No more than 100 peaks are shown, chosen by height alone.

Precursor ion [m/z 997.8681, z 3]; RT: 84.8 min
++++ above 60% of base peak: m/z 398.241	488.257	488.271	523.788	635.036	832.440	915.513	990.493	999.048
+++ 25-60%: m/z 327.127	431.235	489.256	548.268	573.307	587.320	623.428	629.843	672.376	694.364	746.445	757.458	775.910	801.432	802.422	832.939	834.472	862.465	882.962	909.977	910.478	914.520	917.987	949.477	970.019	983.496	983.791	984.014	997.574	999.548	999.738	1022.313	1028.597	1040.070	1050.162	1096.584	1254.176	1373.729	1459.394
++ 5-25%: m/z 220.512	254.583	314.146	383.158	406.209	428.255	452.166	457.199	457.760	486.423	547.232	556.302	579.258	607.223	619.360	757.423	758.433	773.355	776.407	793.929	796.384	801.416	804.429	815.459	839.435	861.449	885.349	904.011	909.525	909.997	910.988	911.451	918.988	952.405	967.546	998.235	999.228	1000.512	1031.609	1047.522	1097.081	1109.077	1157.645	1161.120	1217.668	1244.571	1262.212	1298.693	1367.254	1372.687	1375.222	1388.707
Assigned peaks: b5 398.241, y4 431.235, y9(2+) 457.760, y5 488.257, y5 isotope 489.256, y7 672.376, b8 757.423, b8 isotope 758.433, y15-H2O(2+) 793.929, y8 801.416, y9 914.520, y21-H2O(2+) 1109.077
Potential peptides:
1) IGVGAPVYM(+15.99)AAVLEYLTAEILELAGNAAR (90%)
Modifications: oxidation on M9
Monoisotopic mass: 2990.5787 Da
Error: +1.3 ppm
Intensity explained: 13%
Cleavages seen: 7 of 28
Order not shown by the fragments: I1-A5, P6-Y8, M9-I20, L23-A24, N26-R29

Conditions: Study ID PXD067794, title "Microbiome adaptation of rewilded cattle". The sample under study is from Bos taurus. Microbial cells washed off faeces with tert-butanol/Tween buffer, bead-beaten in SDS lysis buffer, cleaned by SDS-PAGE, in-gel trypsin digestion; nano-LC-MS/MS on a timsTOF Pro. Enzymatic digestion was performed using trypsin. Data were collected on timsTOF Pro.